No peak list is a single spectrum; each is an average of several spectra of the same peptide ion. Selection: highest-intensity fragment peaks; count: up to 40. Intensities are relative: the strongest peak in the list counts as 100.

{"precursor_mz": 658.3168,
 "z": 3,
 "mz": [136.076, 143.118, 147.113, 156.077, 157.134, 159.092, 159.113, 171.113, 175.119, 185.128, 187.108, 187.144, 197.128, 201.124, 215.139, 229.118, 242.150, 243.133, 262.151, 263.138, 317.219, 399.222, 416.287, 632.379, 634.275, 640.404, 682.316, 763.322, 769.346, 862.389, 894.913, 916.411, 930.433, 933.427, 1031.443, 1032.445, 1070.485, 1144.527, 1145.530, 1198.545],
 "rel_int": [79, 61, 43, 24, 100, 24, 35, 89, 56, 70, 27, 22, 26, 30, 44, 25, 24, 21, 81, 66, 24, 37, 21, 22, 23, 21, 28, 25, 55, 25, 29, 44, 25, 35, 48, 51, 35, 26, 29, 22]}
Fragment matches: 175.119 [y1 +R] | 262.151 [y2 +S] | 634.275 [y6] | 763.322 [y7 +E] | 862.389 [y8 +V] | 933.427 [y9 +A] | 1070.485 [y10 +H] | 1198.545 [y11 +Q] | 894.913 [y17²⁺] | 930.433 [y18²⁺ +A] | 185.128 [b2 +IA] | 242.150 [b3 +G] | 157.134 [a2] | 143.118 [int AV-CO] | 171.113 [int AV] | 201.124 [int VE-CO] | 229.118 [int VE] | 136.076 [immonium Y]
Candidates, best first:
#1 IAGGEYAIQHAVEGAEDSR, confident, 99%
Molecular formula: C83H129N25O31; Cleavages seen: 11 of 18; Source protein: N-acetylmuramic acid 6-phosphate etherase (murQ, P76535)

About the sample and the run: The sample was taken from Escherichia coli. Which fragmentation method? HCD.